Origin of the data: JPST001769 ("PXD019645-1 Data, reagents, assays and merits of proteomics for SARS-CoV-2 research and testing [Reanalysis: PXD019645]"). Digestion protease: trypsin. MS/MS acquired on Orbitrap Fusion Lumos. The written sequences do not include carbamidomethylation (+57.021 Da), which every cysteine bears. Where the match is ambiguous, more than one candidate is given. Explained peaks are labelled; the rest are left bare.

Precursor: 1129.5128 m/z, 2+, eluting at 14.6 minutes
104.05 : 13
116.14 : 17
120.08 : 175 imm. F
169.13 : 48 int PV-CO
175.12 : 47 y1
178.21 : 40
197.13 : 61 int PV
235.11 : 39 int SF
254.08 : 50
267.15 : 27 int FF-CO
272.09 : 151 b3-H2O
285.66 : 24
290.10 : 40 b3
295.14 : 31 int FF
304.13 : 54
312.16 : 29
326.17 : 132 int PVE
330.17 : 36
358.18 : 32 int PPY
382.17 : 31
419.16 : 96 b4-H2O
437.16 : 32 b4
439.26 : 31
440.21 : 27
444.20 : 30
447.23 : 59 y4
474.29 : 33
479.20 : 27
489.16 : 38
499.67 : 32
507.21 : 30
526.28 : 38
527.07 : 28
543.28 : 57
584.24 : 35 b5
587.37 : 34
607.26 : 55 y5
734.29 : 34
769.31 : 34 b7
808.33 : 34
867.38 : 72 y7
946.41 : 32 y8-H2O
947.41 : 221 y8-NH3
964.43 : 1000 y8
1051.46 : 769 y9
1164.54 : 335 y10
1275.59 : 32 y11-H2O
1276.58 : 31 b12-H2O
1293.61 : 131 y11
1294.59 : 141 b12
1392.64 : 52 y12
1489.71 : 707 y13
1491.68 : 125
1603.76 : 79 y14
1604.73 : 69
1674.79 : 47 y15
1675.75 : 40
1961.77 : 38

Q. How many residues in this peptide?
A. Its length is 20 residues.

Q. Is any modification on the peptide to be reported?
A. No reportable modification.

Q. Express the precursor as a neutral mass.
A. Multiplying (m/z − 1.00728) by 2 gives a neutral mass of 2257.011 Da.

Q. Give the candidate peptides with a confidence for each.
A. DSSFFANPVEISPPYCSQGR
Estimated confidence: high, 99%
Could also be: none